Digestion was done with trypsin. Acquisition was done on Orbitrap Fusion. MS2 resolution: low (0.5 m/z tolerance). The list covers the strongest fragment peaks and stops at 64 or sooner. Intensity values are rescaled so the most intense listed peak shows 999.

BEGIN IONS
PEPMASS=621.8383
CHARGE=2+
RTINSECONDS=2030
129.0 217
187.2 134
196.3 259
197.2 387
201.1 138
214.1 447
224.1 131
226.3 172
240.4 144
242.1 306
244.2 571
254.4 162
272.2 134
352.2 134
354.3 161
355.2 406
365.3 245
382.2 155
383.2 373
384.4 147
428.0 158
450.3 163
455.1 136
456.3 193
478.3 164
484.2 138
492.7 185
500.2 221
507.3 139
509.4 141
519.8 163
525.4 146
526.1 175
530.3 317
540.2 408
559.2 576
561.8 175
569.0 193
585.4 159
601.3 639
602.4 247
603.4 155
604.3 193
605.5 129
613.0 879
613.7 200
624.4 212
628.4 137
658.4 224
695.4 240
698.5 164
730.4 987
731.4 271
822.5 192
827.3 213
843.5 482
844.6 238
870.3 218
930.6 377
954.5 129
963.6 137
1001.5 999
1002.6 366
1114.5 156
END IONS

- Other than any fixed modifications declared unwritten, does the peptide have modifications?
  The answer is no.

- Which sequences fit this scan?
  QLASLEAASQPK 99%

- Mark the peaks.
  y2 +PK 244.2
y5 +ASQ 530.3
y6 +A 601.3
y7 +E 730.4
y8 +L 843.5
y9 +S 930.6
y10 +A 1001.5
y11 +L 1114.5
b2 +QL 242.1
y1-H2O 129.0
y3-NH3 355.2
b2-H2O 224.1
b4-H2O 382.2
b4-NH3 383.2
b6-H2O 624.4
b7-H2O 695.4
a2 214.1
parent-H2O++ 613.0
y6 isotope 602.4
y7 isotope 731.4
y8 isotope 844.6
y10 isotope 1002.6

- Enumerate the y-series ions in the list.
  y2, y5, y6, y7, y8, y9, y10 and y11.

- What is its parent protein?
  Structural maintenance of chromosomes protein 4 (SMC4, Q9FJL0), residues 783 to 794 (shared; other genes: 2).

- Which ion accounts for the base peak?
  m/z 1001.5 is identified as y10, representing the last 10 residues (ASLEAASQPK), charge 1+.